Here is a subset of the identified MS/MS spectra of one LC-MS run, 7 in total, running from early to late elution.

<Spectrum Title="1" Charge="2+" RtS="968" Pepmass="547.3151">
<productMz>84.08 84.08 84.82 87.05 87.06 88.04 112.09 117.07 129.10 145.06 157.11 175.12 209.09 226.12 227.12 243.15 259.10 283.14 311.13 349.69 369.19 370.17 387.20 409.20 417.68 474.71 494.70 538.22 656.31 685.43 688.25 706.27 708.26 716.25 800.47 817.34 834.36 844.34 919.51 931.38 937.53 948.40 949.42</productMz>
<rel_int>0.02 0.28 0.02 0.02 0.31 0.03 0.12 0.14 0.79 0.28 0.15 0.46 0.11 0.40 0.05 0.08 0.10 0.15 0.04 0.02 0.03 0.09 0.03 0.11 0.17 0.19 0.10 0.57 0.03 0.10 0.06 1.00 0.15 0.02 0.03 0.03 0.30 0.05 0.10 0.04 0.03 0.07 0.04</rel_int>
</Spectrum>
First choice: RHDLAPTKR - fairly high, 90%
Mods: none; Molecular formula: C46H80N18O13; Protein: Leukocyte receptor cluster member 8 homolog (Leng8, Q8CBY3); Taxon: Mus musculus
Annotation:
84.08 → Imm-K-NH3
88.04 → Imm-D
112.09 → Imm-R-NH3
157.11 → y1-H2O
175.12 → y1
409.20 → b3
685.43 → y6
800.47 → y7
919.51 → b8
937.53 → y8

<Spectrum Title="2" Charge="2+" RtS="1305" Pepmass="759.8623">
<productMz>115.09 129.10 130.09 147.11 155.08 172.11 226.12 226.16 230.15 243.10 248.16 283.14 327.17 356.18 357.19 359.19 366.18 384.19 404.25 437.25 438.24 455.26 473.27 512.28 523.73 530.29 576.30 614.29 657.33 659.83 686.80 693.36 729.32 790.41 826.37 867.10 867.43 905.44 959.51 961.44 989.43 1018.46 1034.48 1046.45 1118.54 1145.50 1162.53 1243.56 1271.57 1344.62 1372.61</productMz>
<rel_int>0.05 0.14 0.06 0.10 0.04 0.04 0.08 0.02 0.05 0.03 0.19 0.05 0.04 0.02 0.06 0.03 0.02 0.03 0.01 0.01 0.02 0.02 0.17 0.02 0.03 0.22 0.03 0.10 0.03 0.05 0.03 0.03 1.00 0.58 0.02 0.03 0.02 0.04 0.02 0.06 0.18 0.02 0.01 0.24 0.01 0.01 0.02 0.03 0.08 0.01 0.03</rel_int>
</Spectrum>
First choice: AERQEDPYGPQTK - high, 99%
Mods: none; Molecular formula: C64H99N19O24; Protein: NF-kappa-B-repressing factor (Nkrf, Q8BY02); Taxon: Mus musculus
Annotation:
129.10 → y1-H2O
130.09 → y1-NH3
147.11 → y1
155.08 → internal GP
226.12 → internal PQ
230.15 → y2-H2O
248.16 → y2
283.14 → internal GPQ
327.17 → internal PQT
357.19 → b3
359.19 → y3-NH3
384.19 → internal GPQT
455.26 → y4-H2O
473.27 → y4
512.28 → y5-H2O
523.73 → b9²⁺
530.29 → y5
614.29 → b5
659.83 → y11²⁺
686.80 → b12²⁺
693.36 → y6
729.32 → b6
790.41 → y7
826.37 → b7
905.44 → y8
961.44 → a8
989.43 → b8
1018.46 → a9
1034.48 → y9
1046.45 → b9
1145.50 → y10-NH3
1162.53 → y10
1271.57 → b11
1344.62 → a12
1372.61 → b12

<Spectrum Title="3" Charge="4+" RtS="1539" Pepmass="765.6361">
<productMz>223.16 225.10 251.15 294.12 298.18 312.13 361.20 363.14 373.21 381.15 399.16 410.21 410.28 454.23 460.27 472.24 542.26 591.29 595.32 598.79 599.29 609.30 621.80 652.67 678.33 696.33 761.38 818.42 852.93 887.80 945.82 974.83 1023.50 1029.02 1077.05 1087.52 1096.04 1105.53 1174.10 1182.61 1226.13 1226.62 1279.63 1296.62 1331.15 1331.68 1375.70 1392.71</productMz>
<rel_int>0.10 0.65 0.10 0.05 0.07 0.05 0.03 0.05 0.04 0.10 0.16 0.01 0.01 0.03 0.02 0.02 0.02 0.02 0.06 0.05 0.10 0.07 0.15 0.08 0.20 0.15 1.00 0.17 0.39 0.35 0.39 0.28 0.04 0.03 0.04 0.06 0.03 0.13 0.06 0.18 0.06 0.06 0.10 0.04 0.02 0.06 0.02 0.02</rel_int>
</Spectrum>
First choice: HSSSPLSPGGPTHLAKPTATSSSERERER - fairly high, 90%
Mods: none; Molecular formula: C126H207N43O46; Protein: Nuclear receptor corepressor 2 (Ncor2, Q9WU42); Taxon: Mus musculus
Annotation:
223.16 → internal HL-CO
225.10 → b2
251.15 → internal HL
294.12 → b3-H2O
298.18 → internal SPL
312.13 → b3
373.21 → y5²⁺
381.15 → b4-H2O
399.16 → b4
460.27 → y3
472.24 → y7-H2O²⁺
591.29 → b6-H2O
609.30 → b6
621.80 → b13²⁺
678.33 → b14²⁺
696.33 → b7
761.38 → precursor-NH3⁴⁺
852.93 → y15²⁺
887.80 → y25³⁺
945.82 → y27³⁺
974.83 → y28³⁺
1077.05 → y19²⁺
1087.52 → b12-H2O
1105.53 → b12
1174.10 → y22-NH3²⁺
1182.61 → y22²⁺
1226.13 → y23²⁺

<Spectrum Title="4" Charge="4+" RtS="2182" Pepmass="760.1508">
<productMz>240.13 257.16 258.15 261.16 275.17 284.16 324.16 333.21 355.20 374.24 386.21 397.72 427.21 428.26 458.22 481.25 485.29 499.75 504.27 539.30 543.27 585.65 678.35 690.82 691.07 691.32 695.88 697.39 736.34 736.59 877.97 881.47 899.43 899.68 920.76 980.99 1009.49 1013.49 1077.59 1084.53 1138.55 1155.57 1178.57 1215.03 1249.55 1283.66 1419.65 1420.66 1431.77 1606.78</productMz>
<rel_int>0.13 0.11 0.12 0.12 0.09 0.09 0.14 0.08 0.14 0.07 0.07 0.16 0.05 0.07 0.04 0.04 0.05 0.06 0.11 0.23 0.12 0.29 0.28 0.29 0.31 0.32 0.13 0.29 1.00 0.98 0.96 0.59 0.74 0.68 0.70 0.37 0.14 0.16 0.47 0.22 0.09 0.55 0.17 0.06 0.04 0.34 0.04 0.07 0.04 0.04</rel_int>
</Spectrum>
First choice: KQQQLEEEAAKPPEPEKPVSPPPVEQK - fairly high, 90%
Mods: none; Molecular formula: C134H217N35O45; Protein: Nuclear receptor corepressor 1 (Ncor1, Q60974); Taxon: Mus musculus
Annotation:
240.13 → b2-NH3
257.16 → b2
258.15 → y2-NH3
275.17 → y2
284.16 → internal PVS
324.16 → internal PPE
355.20 → internal PEK
386.21 → y3-H2O
397.72 → y7²⁺
539.30 → y10²⁺
585.65 → y16³⁺
678.35 → internal PPEPEK
697.39 → y6
877.97 → y16²⁺
881.47 → y8
980.99 → b17²⁺
1013.49 → b8
1077.59 → y10
1084.53 → b9
1138.55 → b10-NH3
1155.57 → b10
1283.66 → b11
1431.77 → y13

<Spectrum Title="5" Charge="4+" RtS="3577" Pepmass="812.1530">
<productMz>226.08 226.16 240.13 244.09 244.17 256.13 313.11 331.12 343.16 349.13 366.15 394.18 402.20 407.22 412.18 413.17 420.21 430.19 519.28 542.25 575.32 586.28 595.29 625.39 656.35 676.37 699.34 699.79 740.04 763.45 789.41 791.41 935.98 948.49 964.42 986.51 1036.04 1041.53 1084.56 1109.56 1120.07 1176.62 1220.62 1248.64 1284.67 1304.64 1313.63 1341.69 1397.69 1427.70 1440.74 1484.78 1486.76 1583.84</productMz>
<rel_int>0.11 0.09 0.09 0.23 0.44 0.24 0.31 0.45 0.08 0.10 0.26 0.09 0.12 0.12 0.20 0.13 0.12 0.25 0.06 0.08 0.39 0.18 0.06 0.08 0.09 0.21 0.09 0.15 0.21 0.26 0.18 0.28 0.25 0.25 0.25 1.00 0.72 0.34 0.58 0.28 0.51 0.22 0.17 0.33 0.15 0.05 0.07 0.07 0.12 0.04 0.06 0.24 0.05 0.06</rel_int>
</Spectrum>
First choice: SSSSVSSQGSLASSVSSHVSLTAADLHTPAYPK - fairly high, 90%
Mods: none; Molecular formula: C137H221N39O52; Protein: Protein FAM83D (Fam83d, Q9D7I8); Taxon: Mus musculus
Annotation:
226.16 → y2-H2O
244.09 → b3-H2O
244.17 → y2
331.12 → b4-H2O
349.13 → b4
402.20 → internal VSSQ
407.22 → y3
430.19 → b5-H2O
575.32 → y5
676.37 → y6
1041.53 → y9
1084.56 → y21²⁺
1120.07 → y22²⁺
1176.62 → y23²⁺
1248.64 → y25²⁺
1284.67 → y12
1440.74 → y29-NH3²⁺
1484.78 → y14
1583.84 → y15

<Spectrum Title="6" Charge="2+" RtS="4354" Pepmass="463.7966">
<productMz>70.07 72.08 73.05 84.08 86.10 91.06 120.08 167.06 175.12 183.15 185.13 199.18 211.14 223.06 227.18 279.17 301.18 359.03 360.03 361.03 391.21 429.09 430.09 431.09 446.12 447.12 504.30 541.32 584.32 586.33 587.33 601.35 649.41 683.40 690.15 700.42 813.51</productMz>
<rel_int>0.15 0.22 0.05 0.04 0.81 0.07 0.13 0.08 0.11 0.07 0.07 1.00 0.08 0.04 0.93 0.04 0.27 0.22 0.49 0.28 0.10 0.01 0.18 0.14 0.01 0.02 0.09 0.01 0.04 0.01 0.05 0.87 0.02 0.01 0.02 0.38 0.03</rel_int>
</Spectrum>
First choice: LIVPLLCR - high, 99%
Mods: none; Molecular formula: C43H79N11O9S; Protein: S1 RNA-binding domain-containing protein 1 (Srbd1, Q497V5); Taxon: Mus musculus
Annotation:
70.07 → Imm-P
72.08 → Imm-V
86.10 → Imm-L/I
175.12 → y1
183.15 → internal PL-CO
199.18 → a2
211.14 → internal PL
227.18 → b2
301.18 → y5²⁺
391.21 → y3
504.30 → y4
584.32 → y5-NH3
601.35 → y5
700.42 → y6
813.51 → y7

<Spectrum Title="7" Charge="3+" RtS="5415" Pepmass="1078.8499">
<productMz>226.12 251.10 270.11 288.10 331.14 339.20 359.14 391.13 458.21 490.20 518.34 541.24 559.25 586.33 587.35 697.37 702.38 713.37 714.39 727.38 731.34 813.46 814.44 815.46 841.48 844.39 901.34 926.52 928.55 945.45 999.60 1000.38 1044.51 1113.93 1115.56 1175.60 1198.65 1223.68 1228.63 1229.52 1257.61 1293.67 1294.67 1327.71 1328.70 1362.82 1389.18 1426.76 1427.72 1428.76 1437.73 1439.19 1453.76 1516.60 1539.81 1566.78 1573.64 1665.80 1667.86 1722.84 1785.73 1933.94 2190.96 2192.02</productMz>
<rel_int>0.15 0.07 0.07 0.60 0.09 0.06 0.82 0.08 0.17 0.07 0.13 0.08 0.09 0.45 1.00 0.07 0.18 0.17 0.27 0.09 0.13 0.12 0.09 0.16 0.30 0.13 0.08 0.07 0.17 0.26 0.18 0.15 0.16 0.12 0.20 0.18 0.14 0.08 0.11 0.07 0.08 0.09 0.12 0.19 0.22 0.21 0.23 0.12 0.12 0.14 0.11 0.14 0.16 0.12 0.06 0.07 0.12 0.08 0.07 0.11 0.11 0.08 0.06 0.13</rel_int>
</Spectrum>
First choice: [+42.0106]-MNAVTYEDVHVNFTQEEWALLDPSQKK - fairly high, 90%
Mods: acetylation on the N-terminus; Molecular formula: C144H216N36O47S
Annotation:
288.10 → b2
331.14 → a3
359.14 → b3
458.21 → b4
541.24 → b5-H2O
559.25 → b5
587.35 → y5
702.38 → y6
713.37 → y12-H2O²⁺
815.46 → y7
928.55 → y8
999.60 → y9
1389.18 → y23²⁺
1933.94 → y16

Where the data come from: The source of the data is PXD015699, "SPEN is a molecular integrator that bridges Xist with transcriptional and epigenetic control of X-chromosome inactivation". The material is from Mus musculus. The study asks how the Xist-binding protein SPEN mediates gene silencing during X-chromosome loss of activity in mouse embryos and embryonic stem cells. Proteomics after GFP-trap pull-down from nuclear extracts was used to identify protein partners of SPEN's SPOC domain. Experimental condition: material: nuclear extract; extract: GFP-trap immunoprecipitate. The digestion used trypsin. Instrument: Q Exactive HF-X, HCD.